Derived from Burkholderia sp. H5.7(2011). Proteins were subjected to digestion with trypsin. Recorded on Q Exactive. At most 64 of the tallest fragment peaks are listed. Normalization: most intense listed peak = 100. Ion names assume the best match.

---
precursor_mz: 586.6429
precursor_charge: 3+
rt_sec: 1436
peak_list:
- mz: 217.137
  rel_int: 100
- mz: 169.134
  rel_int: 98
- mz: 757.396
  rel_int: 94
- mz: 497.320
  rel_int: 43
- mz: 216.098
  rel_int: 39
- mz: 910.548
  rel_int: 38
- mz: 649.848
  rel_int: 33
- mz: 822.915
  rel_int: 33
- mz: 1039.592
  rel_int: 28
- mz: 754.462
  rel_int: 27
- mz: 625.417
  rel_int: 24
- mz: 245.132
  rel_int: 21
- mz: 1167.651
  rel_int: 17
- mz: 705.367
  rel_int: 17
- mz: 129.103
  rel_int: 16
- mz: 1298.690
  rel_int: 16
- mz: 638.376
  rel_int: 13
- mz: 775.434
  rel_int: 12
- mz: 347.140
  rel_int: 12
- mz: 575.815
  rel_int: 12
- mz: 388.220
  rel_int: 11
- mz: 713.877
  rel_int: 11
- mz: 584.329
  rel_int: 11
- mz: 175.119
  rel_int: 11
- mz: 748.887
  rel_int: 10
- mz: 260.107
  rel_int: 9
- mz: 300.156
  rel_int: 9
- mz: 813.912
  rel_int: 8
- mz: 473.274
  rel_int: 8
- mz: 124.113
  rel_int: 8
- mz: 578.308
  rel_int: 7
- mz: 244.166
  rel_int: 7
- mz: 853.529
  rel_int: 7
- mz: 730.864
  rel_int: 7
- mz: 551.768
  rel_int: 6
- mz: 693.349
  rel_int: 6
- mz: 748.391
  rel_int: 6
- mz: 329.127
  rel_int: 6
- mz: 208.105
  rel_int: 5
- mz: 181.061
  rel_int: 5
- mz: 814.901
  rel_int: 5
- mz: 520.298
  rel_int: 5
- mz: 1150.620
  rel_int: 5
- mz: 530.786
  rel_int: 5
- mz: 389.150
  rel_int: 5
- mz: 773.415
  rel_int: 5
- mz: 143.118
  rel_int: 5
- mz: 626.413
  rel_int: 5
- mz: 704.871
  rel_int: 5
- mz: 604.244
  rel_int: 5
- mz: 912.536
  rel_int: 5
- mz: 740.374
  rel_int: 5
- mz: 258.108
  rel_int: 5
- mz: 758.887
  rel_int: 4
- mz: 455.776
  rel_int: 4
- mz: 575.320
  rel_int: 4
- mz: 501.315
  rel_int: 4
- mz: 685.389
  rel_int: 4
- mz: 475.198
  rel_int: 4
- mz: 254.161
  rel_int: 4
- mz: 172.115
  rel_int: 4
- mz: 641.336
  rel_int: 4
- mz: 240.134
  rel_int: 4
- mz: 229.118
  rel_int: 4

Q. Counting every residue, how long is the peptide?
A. 15 residues in total.

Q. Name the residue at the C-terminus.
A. K, that is, lysine.

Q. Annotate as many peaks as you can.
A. {"217.137": "a2", "757.396": "y13^2", "497.320": "y4", "216.098": "int SQ", "910.548": "y8", "649.848": "y11^2", "822.915": "y14^2", "1039.592": "y9", "754.462": "y6", "625.417": "y5", "245.132": "b2", "1167.651": "y10", "705.367": "y12-NH3^2", "129.103": "y1-H2O", "1298.690": "y11", "347.140": "int MSQ", "575.815": "y10-NH3^2", "713.877": "y12^2", "584.329": "y10^2", "748.887": "y13-NH3^2", "260.107": "int QM", "813.912": "y14-H2O^2", "244.166": "y2", "853.529": "y7", "748.391": "y13-H2O^2", "329.127": "int MSQ-H2O", "520.298": "y9^2", "1150.620": "y10-NH3", "389.150": "int MQE", "704.871": "y12-H2O^2", "258.108": "int QE", "455.776": "y8^2", "575.320": "y10-H2O^2", "475.198": "int SQMQ", "254.161": "int PR", "641.336": "y11-NH3^2", "229.118": "int VE"}

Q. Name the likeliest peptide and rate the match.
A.
* IMSQMQEGVEKPRPK (high)

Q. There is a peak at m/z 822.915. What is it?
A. The peak at m/z 822.915 comes from y14^2, that is, the last 14 residues (MSQMQEGVEKPRPK), charge 2+.